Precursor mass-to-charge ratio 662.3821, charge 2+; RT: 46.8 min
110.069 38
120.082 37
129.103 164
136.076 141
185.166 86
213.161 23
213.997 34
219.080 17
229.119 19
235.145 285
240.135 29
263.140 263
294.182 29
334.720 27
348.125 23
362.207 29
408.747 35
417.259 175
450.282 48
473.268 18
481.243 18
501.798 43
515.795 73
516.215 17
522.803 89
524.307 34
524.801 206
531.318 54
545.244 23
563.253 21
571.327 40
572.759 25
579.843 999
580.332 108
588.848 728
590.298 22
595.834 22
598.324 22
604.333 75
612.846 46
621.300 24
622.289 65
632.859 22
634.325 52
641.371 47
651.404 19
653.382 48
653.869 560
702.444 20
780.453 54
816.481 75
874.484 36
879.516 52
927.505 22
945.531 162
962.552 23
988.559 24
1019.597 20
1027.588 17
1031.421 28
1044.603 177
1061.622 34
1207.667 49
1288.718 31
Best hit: VYVENIRRKF
Confidence: 99%
Other possibilities: nothing close
Theoretical neutral mass: 1322.7459 Da
Share of listed intensity explained: 62%
Protein: MYND-type zinc finger-containing chromatin reader ZMYND8 (ZMYND8, Q9ULU4)
Protein's organism: Homo sapiens
Observed mass: 1322.750 Da
Fragment matches:
- imm. F, 120.082
- imm. Y, 136.076
- VE internal, 229.119
- a2, 235.145
- b2, 263.140
- y2, 294.182
- b3, 362.207
- y6-17^2, 408.747
- y6^2, 417.259
- y3, 450.282
- y7-17^2, 473.268
- b8^2, 515.795
- y8-17^2, 522.803
- y8^2, 531.318
- b9-17^2, 571.327
- b9^2, 579.843
- y9-17^2, 604.333
- y9^2, 612.846
- p-18^2, 653.382
- p-17^2, 653.869
- y5-17, 702.444
- y6-17, 816.481
- b7, 874.484
- y7-17, 945.531
- y7, 962.552
- y8-17, 1044.603
- y8, 1061.622
- y9-17, 1207.667

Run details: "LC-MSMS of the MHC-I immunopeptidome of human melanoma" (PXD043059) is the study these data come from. The origin of the sample is Homo sapiens. Sample conditions: extract: MHC class I immunoprecipitated peptides. The analysis was done without digesting the sample with a protease. Acquisition was done on orbitrap.